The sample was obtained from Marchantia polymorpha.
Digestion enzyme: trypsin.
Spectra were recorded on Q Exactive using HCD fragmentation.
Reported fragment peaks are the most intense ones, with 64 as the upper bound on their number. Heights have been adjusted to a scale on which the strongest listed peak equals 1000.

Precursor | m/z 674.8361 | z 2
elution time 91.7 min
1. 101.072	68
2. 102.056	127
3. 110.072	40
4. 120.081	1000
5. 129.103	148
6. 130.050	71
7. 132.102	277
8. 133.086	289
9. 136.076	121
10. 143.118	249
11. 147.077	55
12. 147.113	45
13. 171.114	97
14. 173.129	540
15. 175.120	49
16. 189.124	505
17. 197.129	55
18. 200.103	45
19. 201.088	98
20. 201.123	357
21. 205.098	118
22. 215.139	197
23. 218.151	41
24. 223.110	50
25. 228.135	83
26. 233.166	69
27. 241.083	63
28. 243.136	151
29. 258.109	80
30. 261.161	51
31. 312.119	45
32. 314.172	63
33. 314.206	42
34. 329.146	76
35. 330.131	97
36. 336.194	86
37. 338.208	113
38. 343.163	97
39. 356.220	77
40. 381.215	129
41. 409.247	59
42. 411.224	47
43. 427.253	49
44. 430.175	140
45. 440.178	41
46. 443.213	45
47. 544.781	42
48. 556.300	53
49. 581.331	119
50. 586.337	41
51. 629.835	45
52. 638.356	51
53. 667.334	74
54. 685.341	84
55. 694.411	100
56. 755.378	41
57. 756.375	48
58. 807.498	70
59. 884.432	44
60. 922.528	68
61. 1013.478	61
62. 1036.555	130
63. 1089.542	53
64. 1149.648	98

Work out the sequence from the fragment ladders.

Taking the precursor at m/z 674.8361 with its charge of 2+, we get a neutral mass of 1347.658 Da.

y ladder, read from the C-terminal end, beginning with water plus a proton (19.018):
y1 132.102: +113.084 = L/I
y2 189.124: +57.022 = G
y3 336.194: +147.070 = F
End of the y ladder to MH+: 1012.47 = a gap, left open

In the b series, reading runs from the N-terminus and begins at a proton (1.007):
b2 243.136: +242.129 = possibly E + L/I, or K + N
b3 356.220: +113.084 = L/I
b4 427.253: +71.033 = A
b5 556.300: +129.047 = E
b6 685.341: +129.041 = E
b7 756.375: +71.034 = A
b8 884.432: +128.057 = Q
b9 1013.478: +129.046 = E
From the final b ion to the whole peptide (MH+ minus water): 317.18 = a gap, left open

What the steps support is {242.129}LAEEAQEFGL; they leave the rest open. Each L may be isoleucine.

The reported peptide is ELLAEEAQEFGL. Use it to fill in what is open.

EL accounts for the 242.129 gap (calc. 242.127).
Total: 1347.656 Da calculated, 1347.658 Da from the precursor.

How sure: 99%
Marked peaks: y1 (132.102) | y2 (189.124) | y3 (336.194) | b2 (243.136) | b3 (356.220) | b4 (427.253) | b5 (556.300) | b6 (685.341) | b7 (756.375) | b8 (884.432) | b9 (1013.478) | y2-H2O (171.114) | b3-H2O (338.208) | b4-H2O (409.247) | b6-H2O (667.334) | a1 (102.056) | a2 (215.139) | int AEE-H2O (312.119) | int LAE (314.172) | int EAQ (329.146) | int AEE (330.131) | int LAEE (443.213) | imm Q (101.072) | imm F (120.081)